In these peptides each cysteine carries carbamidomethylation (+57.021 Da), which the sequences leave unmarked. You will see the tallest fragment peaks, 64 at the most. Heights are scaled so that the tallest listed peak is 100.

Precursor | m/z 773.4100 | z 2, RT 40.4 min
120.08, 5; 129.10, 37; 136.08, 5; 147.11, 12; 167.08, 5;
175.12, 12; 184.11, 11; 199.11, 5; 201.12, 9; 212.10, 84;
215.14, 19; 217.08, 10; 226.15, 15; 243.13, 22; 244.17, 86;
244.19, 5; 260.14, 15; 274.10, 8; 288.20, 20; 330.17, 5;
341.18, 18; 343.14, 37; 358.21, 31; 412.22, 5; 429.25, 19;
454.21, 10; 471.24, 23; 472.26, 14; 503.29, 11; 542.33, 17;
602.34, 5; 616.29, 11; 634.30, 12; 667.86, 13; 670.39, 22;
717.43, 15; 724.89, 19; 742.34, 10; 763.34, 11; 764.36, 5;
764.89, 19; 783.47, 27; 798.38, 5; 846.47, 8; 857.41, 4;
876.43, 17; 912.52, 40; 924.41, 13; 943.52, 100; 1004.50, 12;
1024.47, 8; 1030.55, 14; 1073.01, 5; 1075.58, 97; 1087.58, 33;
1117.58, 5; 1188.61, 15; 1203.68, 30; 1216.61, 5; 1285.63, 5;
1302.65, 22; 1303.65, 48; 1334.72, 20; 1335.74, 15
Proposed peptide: PNMKYELQLANPK
Certainty: confident
Cleavages seen: 12 of 12; Source protein: Pre-mRNA-processing-splicing factor 8 (PRPF8, Q6P2Q9); Residues: 2290-2302; Taxon: Homo sapiens; Order taken from the database: none
Ion assignments:
  1075.58 y9+
  244.17 y2+
  212.10 b2+
  912.52 y8+
  129.10 y1-H2O+
  343.14 b3+
  358.21 y3+
  1203.68 y10+
  783.47 y7+
  471.24 b4+
  1302.65 b11+
  670.39 y6+
  243.13 internal EL
  1334.72 y11+
  764.89 precursor-NH3++
  215.14 internal EL-CO
  429.25 y4+
  724.89 y12++
  341.18 y3-NH3+
  876.43 b7+
  542.33 y5+
  260.14 internal MK
  1188.61 b10+
  226.15 y2-H2O+
  667.86 y11++
  634.30 b5+
  147.11 y1+
  763.34 b6+
  184.11 a2+
  616.29 b5-H2O+
  454.21 b4-NH3+
  136.08 imm Y
  1285.63 b11-NH3+
  602.34 y10++
  1117.58 b9+
  412.22 y4-NH3+

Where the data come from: The specimen is from Homo sapiens. Ion dissociation was performed by HCD.